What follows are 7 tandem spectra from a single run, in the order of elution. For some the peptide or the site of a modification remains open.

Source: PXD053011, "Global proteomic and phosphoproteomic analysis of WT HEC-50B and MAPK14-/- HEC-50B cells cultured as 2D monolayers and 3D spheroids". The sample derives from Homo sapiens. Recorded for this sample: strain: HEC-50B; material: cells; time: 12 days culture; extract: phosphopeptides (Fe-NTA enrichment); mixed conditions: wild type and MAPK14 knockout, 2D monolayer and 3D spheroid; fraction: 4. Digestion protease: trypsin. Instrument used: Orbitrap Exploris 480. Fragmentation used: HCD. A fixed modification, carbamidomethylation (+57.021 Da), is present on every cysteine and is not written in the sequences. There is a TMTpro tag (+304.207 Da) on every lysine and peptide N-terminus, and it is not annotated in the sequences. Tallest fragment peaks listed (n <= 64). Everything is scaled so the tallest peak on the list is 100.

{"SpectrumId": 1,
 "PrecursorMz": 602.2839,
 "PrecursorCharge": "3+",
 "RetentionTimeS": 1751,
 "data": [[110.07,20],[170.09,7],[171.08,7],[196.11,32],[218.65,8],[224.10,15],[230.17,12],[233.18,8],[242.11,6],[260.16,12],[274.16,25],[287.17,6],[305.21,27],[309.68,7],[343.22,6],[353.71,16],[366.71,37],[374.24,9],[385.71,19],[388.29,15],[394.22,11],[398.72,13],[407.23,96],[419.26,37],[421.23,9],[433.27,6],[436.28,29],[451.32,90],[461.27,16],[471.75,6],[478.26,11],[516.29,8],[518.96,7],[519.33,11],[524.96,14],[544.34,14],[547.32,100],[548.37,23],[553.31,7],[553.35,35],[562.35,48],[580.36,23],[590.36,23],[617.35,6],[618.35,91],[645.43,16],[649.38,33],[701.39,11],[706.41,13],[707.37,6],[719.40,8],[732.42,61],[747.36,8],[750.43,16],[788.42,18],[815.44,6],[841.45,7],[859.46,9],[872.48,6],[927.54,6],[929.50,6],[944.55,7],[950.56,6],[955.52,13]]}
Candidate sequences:
1. NQATS(ph)ATS(ph)EK [strong, 95%]
Precursor mass error: -0.2 ppm | Protein match: Centrosomal protein of 170 kDa (CEP170, Q5SW79) | Residues whose order the peaks leave open: S5-T7
Annotation:
m/z 305.21: cleaved tag
m/z 419.26: b_1
m/z 451.32: y_1
m/z 547.32: b_2
m/z 562.35: y_2-H2O
m/z 580.36: y_2
m/z 590.36: a_3
m/z 618.35: b_3
m/z 649.38: y_3-H3PO4
m/z 701.39: b_4-H2O
m/z 719.40: b_4
m/z 747.36: y_3
m/z 750.43: y_4-H3PO4
m/z 788.42: b_5-H3PO4
m/z 859.46: b_6-H3PO4

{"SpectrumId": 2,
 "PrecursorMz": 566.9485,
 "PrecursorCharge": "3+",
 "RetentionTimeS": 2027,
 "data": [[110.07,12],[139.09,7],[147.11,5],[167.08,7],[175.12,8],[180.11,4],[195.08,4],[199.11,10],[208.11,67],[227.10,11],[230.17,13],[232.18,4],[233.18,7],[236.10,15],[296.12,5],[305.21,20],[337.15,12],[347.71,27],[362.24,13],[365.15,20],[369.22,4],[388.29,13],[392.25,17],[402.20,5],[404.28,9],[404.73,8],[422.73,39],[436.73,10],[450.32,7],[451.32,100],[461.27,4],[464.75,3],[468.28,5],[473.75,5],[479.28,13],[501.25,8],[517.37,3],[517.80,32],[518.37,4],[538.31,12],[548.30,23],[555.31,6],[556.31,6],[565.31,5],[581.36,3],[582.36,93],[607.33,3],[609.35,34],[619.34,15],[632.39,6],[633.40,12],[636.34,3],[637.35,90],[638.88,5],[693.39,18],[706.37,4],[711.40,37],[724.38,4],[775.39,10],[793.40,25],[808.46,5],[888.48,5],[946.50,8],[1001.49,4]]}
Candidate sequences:
1. SSSASS(ph)PEMK [very strong, 98%]
Precursor mass error: +2.6 ppm | Protein match: Serine/arginine repetitive matrix protein 2 (SRRM2, Q9UQ35) | Residues whose order the peaks leave open: S3-A4
Annotation:
m/z 199.11: internal-PE-CO
m/z 227.10: internal-PE
m/z 305.21: cleaved tag
m/z 392.25: b_1
m/z 404.73: y_4^2
m/z 451.32: y_1
m/z 461.27: b_2-H2O
m/z 479.28: b_2
m/z 538.31: a_3
m/z 548.30: b_3-H2O
m/z 582.36: y_2
m/z 609.35: a_4
m/z 619.34: b_4-H2O
m/z 637.35: b_4
m/z 693.39: y_3-H2O
m/z 706.37: b_5-H2O
m/z 711.40: y_3
m/z 724.38: b_5
m/z 793.40: b_6-H3PO4
m/z 808.46: y_4

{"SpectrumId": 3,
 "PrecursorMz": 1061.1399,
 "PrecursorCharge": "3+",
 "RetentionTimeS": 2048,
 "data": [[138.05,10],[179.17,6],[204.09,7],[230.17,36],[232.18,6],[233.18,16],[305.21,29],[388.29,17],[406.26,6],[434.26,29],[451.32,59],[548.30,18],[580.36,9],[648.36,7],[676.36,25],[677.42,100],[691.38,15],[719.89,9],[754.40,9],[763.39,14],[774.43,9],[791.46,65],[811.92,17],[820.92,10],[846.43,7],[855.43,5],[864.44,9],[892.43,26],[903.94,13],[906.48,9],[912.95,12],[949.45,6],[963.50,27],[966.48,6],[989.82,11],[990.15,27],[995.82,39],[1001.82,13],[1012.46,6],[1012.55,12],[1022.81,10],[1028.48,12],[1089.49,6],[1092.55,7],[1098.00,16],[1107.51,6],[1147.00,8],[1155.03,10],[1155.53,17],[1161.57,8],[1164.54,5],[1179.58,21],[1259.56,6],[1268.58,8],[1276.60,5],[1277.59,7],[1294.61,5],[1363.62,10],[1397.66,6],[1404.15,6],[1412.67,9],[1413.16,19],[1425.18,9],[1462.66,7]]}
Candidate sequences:
1. ENQSEGKGS(ph)DSDS(ph)EGDNPEK [strong, 85%]
2. ENQSEGKGS(ph)DS(ph)DSEGDNPEK [very weak, 15%]
The peaks do not settle the modification site.
Precursor mass error: +0.7 ppm | Protein match: Vacuolar protein sorting-associated protein 4A (VPS4A, Q9UN37) | Residues whose order the peaks leave open: S9-S13
Annotation under the best match:
m/z 305.21: cleaved tag
m/z 406.26: a_1
m/z 434.26: b_1
m/z 451.32: y_1
m/z 548.30: b_2
m/z 580.36: y_2
m/z 648.36: a_3
m/z 676.36: b_3
m/z 677.42: y_3
m/z 691.38: b_7^2
m/z 719.89: b_8^2
m/z 754.40: b_9-H3PO4^2
m/z 763.39: b_4
m/z 774.43: y_4-NH3
m/z 791.46: y_4
m/z 811.92: b_10-H3PO4^2
m/z 855.43: b_11-H3PO4^2
m/z 864.44: a_5
m/z 892.43: b_5
m/z 906.48: y_5
m/z 912.95: b_12-H3PO4^2
m/z 949.45: b_6
m/z 963.50: y_6
m/z 1028.48: p-H3PO4^3
m/z 1089.49: b_15-H3PO4^2
m/z 1092.55: y_7
m/z 1147.00: b_16-H3PO4^2
m/z 1161.57: y_8-H3PO4
m/z 1268.58: y_18-H3PO4^2
m/z 1276.60: y_9-H3PO4
m/z 1277.59: y_9-H3PO4+i
m/z 1363.62: y_10-H3PO4

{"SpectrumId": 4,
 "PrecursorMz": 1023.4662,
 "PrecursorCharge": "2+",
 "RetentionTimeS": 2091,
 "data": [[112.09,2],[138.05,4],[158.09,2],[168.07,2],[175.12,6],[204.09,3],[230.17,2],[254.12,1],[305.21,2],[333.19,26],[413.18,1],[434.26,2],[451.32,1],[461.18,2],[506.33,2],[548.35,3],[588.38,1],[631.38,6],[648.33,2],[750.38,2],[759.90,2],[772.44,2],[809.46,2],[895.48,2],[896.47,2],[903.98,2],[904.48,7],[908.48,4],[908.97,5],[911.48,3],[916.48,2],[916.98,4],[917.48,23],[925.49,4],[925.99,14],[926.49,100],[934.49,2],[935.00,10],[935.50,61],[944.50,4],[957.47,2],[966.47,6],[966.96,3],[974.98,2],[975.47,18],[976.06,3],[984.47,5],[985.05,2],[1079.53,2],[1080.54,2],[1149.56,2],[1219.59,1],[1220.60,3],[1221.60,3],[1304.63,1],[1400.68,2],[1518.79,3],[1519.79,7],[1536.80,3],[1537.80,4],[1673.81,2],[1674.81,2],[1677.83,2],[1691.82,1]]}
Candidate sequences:
1. SRT(ph)AS(ph)GSSVTSLDGTR [weak, 55%]
2. S(ph)RTAS(ph)GSSVTSLDGTR [very weak, 15%]
The peaks do not settle the modification site.
Annotation under the best match:
m/z 112.09: imm R-NH3
m/z 158.09: y_1-NH3
m/z 175.12: y_1
m/z 305.21: cleaved tag
m/z 333.19: y_3
m/z 548.35: b_2
m/z 631.38: b_3-H3PO4
m/z 648.33: y_6
m/z 1079.53: y_11
m/z 1219.59: y_13-H3PO4

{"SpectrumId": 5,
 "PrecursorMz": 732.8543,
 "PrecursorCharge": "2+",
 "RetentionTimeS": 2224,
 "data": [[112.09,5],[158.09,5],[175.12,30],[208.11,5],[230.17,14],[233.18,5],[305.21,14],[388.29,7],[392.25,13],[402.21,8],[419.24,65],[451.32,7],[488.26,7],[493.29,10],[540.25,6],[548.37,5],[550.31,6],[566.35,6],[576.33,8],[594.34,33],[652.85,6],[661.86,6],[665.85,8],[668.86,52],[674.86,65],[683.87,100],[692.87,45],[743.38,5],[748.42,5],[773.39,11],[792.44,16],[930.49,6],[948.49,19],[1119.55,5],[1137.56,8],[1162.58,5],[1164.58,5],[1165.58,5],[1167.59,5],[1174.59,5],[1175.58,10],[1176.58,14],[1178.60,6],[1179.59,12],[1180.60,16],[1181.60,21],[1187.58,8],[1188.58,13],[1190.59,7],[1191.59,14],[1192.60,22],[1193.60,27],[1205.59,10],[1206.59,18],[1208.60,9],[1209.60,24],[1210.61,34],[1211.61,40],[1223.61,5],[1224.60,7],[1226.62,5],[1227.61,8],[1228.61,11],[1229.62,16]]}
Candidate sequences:
1. STTPTSS(ph)PFR [very strong, 98%]
Precursor mass error: -2.8 ppm | Protein match: Protein PRRC2C (PRRC2C, Q9Y520) | Residues whose order the peaks leave open: P4-T5, S6-S7, P8-F9
Annotation:
m/z 112.09: imm R-NH3
m/z 158.09: y_1-NH3
m/z 175.12: y_1
m/z 305.21: cleaved tag
m/z 392.25: b_1
m/z 402.21: y_3-NH3
m/z 419.24: y_3
m/z 488.26: y_4-H3PO4
m/z 493.29: b_2
m/z 566.35: a_3
m/z 576.33: b_3-H2O
m/z 594.34: b_3
m/z 683.87: p-H3PO4^2
m/z 773.39: y_7-H3PO4
m/z 792.44: b_5
m/z 948.49: b_7-H3PO4

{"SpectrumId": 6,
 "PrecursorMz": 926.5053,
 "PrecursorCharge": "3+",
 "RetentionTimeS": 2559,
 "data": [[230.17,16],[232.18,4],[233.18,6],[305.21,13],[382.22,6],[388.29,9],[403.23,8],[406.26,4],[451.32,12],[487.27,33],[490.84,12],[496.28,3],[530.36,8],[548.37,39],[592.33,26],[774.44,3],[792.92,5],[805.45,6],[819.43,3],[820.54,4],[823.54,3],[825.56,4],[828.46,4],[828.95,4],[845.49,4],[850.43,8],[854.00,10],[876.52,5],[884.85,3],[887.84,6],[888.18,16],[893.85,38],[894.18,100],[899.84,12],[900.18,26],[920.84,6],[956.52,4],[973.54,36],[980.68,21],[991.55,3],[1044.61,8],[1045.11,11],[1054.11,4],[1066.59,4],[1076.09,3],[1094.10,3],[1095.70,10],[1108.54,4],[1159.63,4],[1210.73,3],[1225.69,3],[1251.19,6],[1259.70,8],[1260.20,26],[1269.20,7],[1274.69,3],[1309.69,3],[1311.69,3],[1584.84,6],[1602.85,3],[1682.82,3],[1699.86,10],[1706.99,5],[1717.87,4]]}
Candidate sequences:
1. TADGRVS(ph)PAGGTLDDKPK [very strong, 99%]
Precursor mass error: -0.0 ppm | Protein match: HMG box transcription factor BBX (BBX, Q8WY36) | Residues whose order the peaks leave open: A2-D3, G4-R5, V6-S7, P8-L13
Annotation:
m/z 305.21: cleaved tag
m/z 403.23: b_5^2
m/z 406.26: b_1
m/z 451.32: y_1
m/z 487.27: b_7-H3PO4^2
m/z 490.84: y_3^2
m/z 530.36: y_2-H2O
m/z 548.37: y_2
m/z 592.33: b_3
m/z 792.92: b_14-H3PO4^2
m/z 805.45: b_5
m/z 845.49: y_11-NH3^2
m/z 850.43: b_15-H3PO4^2
m/z 854.00: y_11^2
m/z 893.85: p-H3PO4^3
m/z 894.18: p-H3PO4^3+i
m/z 920.84: p-NH3^3
m/z 973.54: b_7-H3PO4
m/z 980.68: y_3
m/z 1044.61: y_15-H3PO4^2
m/z 1045.11: y_15-H3PO4^2+i
m/z 1066.59: b_16-H3PO4^2
m/z 1095.70: y_4
m/z 1210.73: y_5
m/z 1584.84: b_14-H3PO4
m/z 1699.86: b_15-H3PO4
m/z 1706.99: y_11

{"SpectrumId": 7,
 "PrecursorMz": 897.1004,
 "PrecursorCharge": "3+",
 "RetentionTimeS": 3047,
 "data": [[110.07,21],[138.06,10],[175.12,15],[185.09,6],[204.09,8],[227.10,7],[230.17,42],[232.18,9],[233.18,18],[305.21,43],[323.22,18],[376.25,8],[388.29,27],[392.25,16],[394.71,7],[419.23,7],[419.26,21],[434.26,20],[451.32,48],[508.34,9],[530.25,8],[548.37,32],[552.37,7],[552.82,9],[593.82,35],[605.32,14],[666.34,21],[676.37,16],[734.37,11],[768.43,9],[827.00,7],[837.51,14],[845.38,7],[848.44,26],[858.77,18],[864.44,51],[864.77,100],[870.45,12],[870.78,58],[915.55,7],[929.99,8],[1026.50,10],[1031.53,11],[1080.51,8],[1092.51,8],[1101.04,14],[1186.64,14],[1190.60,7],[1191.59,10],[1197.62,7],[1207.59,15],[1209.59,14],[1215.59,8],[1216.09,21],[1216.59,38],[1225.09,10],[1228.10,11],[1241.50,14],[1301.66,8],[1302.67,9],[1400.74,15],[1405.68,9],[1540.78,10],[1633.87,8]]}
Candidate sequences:
1. SSGS(ph)ETEQVVDFSDRETK [weak, 55%]
2. SS(ph)GSETEQVVDFSDRETK [very weak, 35%]
3. SSGSET(ph)EQVVDFSDRETK [very weak, 10%]
The peaks do not settle the modification site.
Protein match: Histone acetyltransferase KAT7 (KAT7, O95251)
Annotation under the best match:
m/z 305.21: cleaved tag
m/z 392.25: b_1
m/z 419.26: y_4^2
m/z 451.32: y_1
m/z 552.37: y_2
m/z 593.82: y_7^2
m/z 605.32: b_4-H3PO4
m/z 734.37: b_5-H3PO4
m/z 837.51: y_4
m/z 864.44: p-H3PO4^3
m/z 864.77: p-H3PO4^3+i
m/z 870.45: y_12-NH3^2
m/z 1092.51: b_8-H3PO4
m/z 1186.64: y_7
m/z 1191.59: b_9-H3PO4
m/z 1301.66: y_8
m/z 1302.67: y_8+i
m/z 1400.74: y_9
m/z 1405.68: b_11-H3PO4